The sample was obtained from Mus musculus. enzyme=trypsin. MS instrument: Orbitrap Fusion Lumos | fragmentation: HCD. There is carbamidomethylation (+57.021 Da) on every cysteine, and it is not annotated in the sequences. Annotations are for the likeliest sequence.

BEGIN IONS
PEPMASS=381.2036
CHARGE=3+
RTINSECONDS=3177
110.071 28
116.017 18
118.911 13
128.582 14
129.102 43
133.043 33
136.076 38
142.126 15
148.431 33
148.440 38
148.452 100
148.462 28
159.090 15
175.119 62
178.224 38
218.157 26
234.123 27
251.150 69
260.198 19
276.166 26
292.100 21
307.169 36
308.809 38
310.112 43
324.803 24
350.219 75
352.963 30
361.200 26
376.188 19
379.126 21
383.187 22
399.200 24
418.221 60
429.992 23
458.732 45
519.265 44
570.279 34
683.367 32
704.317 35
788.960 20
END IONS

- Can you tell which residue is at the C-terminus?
  Residue: arginine (R).

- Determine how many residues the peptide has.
  Residues: 9.

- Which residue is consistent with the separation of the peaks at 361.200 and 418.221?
  Spacing 57.021 -> glycine (G), residue mass 57.021.

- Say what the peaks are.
  175.119 is y1, 361.200 is y2, 418.221 is y3, 519.265 is y4, 251.150 is b2, 350.219 is b3, 110.071 is imm. H, 133.043 is imm. C(cam), 159.090 is imm. W

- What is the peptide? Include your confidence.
  LHVLCTGWR
Reliability: high, 99%

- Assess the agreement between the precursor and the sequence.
  The calculated value is m/z 381.2027, and the resulting error is +2.4 ppm.

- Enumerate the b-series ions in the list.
  b2 and b3.

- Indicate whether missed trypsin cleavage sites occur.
  None were missed.

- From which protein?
  Elongator complex protein 1 (Elp1, Q7TT37), residues 359 to 367.